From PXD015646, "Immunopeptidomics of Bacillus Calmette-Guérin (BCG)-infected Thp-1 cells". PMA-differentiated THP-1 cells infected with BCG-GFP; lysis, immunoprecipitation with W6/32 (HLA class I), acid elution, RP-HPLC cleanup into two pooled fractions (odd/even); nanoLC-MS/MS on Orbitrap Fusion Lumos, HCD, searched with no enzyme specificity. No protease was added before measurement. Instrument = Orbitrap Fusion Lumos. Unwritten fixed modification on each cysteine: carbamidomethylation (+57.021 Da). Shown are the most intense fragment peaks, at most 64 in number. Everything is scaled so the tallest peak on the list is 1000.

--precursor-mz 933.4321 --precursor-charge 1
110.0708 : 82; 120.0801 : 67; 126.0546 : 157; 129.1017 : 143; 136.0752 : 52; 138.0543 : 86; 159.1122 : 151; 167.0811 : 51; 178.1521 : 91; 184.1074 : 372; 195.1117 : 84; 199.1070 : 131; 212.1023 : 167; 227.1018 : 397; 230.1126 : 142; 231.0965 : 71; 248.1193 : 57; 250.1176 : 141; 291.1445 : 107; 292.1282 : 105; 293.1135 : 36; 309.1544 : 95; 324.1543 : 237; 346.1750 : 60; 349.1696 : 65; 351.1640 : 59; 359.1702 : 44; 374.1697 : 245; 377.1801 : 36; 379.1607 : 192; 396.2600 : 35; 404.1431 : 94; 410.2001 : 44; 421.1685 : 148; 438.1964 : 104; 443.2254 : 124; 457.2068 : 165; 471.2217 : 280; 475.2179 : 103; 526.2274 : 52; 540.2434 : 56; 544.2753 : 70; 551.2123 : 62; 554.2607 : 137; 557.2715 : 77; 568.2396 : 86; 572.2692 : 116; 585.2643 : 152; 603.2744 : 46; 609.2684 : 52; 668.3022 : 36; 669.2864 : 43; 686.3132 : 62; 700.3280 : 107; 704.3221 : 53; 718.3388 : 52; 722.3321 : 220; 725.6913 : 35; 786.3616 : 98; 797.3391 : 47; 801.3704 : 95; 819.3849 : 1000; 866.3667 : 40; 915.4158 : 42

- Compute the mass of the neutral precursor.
  From (m/z − 1.00728) × 1 we get 932.425 Da.

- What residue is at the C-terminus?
  T, that is, threonine.

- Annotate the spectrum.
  {"819.3849": "y7", "184.1074": "a2", "471.2217": "internal-PPEF", "374.1697": "internal-PEF", "324.1543": "internal-PPE", "722.3321": "y6", "212.1023": "b2", "585.2643": "b5", "421.1685": "b4-NH3", "230.1126": "y2-H2O", "572.2692": "internal-PPEFT", "700.3280": "internal-PPEFTQ", "438.1964": "b4", "475.2179": "internal-PEFT", "309.1544": "b3", "801.3704": "y7-H2O", "568.2396": "b5-NH3", "557.2715": "a5", "120.0801": "imm. F", "349.1696": "y3", "686.3132": "b6", "704.3221": "y6-H2O", "797.3391": "b7-NH3", "603.2744": "internal-PEFTQ", "410.2001": "a4", "359.1702": "internal-FTQ-H2O", "669.2864": "b6-NH3", "915.4158": "parent-H2O", "377.1801": "internal-FTQ", "668.3022": "b6-H2O"}

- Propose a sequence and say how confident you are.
  NPPEFTQT - confident, 99%

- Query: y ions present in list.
  y3, y6 and y7.

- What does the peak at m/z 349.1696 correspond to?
  What appears at m/z 349.1696 is y3, namely the last 3 residues (TQT), charge 1+.

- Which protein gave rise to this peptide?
  Protocadherin Fat 1 (FAT1, Q14517, Homo sapiens), residues 459 to 466.